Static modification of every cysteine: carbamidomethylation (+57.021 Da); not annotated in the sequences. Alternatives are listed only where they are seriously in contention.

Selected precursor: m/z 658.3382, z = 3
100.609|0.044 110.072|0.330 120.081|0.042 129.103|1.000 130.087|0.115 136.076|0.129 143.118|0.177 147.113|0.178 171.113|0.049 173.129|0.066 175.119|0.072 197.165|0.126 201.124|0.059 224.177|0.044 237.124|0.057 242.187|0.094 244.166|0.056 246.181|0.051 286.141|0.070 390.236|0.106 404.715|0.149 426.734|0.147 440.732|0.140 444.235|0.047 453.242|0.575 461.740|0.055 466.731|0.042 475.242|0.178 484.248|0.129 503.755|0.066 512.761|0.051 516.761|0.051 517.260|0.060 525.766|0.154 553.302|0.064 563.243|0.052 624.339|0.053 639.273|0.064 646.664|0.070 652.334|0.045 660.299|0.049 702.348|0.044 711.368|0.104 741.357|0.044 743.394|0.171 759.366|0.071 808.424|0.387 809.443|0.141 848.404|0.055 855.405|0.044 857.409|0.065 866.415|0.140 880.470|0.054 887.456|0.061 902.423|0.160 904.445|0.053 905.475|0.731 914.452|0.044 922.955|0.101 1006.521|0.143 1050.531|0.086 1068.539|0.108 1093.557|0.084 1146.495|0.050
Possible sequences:
  KLSLEGDHSTPPSAYGSVK, probability 99%
Mods: none
Precursor neutral mass: 1971.993 Da
Cleavage: one end was not made by the enzyme
Fragment ions: y1 = 147.113; y2 = 246.181; y4 = 390.236; y5 = 553.302; y6 = 624.339; y7 = 711.368; y8 = 808.424; y8++ = 404.715; y9 = 905.475; y9++ = 453.242; y10 = 1006.521; y11 = 1093.557; y17++ = 866.415; y18++ = 922.955; b2 = 242.187; b7 = 743.394; b8++ = 440.732; b9++ = 484.248; b10 = 1068.539; y1-H2O = 129.103; y1-NH3 = 130.087; y9-H2O++ = 444.235; y17-H2O++ = 857.409; y18-NH3++ = 914.452; b2-H2O = 224.177; b9-H2O++ = 475.242; b10-H2O = 1050.531; b10-H2O++ = 525.766; b14-NH3++ = 702.348; b17-H2O++ = 855.405; precursor-H2O+++ = 652.334; int. LS-CO = 173.129; int. LS = 201.124; int. STP = 286.141; immonium H = 110.072; immonium Y = 136.076

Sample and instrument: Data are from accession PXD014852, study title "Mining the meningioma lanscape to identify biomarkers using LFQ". The sample is from Homo sapiens. Recorded for this sample: material: brain tumor tissue; clinical group: meningioma. Protease: trypsin. MS/MS on Q Exactive, fragmentation by HCD.